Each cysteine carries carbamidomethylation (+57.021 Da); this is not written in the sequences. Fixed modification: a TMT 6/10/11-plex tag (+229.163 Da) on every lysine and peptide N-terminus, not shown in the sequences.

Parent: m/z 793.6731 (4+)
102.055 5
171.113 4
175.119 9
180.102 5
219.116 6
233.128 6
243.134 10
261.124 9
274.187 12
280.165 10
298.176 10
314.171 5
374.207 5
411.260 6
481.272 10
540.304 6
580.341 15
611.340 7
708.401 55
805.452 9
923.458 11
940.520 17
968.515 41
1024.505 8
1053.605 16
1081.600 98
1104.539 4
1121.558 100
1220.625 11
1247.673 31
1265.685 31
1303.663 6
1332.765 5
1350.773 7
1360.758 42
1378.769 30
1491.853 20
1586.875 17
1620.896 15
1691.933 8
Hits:
1) NHVQPYIPSILEALM[+15.9949]VPTSQGFTEVR (99%)
Mods: oxidation on M15 | Cleavages seen: 17 of 25 | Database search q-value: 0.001 | Protein match: Protein Niban 2 (NIBAN2, Q96TA1) | Species: Homo sapiens | Order not fixed by the main ion series: N1-H2, P8-S9, L14-M15, S19-E24
Fragment assignments:
* 175.119 = y1
* 274.187 = y2
* 923.458 = y8
* 1024.505 = y9
* 1121.558 = y10
* 1220.625 = y11
* 481.272 = b2
* 580.341 = b3
* 708.401 = b4
* 805.452 = b5
* 968.515 = b6
* 1081.600 = b7
* 1265.685 = b9
* 1378.769 = b10
* 1491.853 = b11
* 1620.896 = b12
* 1691.933 = b13
* 1104.539 = y10-NH3
* 1303.663 = y12-CH4SO
* 1247.673 = b9-H2O
* 1360.758 = b10-H2O
* 940.520 = a6
* 1053.605 = a7
* 1350.773 = a10
* 233.128 = int PY-CO
* 243.134 = int LE
* 261.124 = int PY
* 280.165 = int IPS-H2O
* 298.176 = int IPS
* 314.171 = int LEA
* 374.207 = int PYI
* 411.260 = int IPSI
* 540.304 = int PSILE
* 611.340 = int PSILEA
* 102.055 = E immonium

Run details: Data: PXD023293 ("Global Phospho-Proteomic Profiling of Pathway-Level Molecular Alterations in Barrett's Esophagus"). Taxon: Homo sapiens. The sample: material: esophageal biopsy; multiplexed: Barrett's esophagus, paired adjacent normal and non-Barrett's control biopsies. The peptides come from proteins digested with trypsin. The data come from Q Exactive HF-X. These are deconvoluted peaks, so an ion of higher charge, the precursor included, can appear at its 1+ m/z.